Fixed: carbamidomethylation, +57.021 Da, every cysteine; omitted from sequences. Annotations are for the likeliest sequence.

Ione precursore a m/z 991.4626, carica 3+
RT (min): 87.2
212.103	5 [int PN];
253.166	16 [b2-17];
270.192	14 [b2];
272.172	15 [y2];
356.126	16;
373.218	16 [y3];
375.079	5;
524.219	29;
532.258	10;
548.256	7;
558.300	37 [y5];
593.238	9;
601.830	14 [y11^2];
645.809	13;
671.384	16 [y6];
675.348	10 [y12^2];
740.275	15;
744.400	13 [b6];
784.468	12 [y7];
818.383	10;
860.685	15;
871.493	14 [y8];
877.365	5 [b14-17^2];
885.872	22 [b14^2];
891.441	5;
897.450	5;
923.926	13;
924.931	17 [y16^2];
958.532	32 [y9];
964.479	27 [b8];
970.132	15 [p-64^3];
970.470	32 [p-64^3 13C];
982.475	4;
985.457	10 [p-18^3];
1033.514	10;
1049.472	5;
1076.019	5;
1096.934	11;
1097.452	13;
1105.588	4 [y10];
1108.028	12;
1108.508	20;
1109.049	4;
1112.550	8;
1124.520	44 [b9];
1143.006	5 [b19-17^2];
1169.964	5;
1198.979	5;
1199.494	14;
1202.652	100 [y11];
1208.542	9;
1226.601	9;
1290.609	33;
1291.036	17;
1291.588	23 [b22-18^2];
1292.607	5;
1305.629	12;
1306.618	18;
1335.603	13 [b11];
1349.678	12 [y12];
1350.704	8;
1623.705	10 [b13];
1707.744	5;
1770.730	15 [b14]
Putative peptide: IRPVYDGYCPNCQM[Oxidation]PFSSLIGQTPR (confident, 99%)
Modifications: oxidation on M14
Formula: C129H198N36O39S3
Explained intensity: 60%
From protein: DNA cross-link repair 1A protein (DCLRE1A, Q6PJP8)
Residues: 114-138
Organism: Homo sapiens
Measured neutral mass: 2971.366 Da

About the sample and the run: This one is from Homo sapiens. Proteins were digested with trypsin. The spectra were recorded with HCD fragmentation.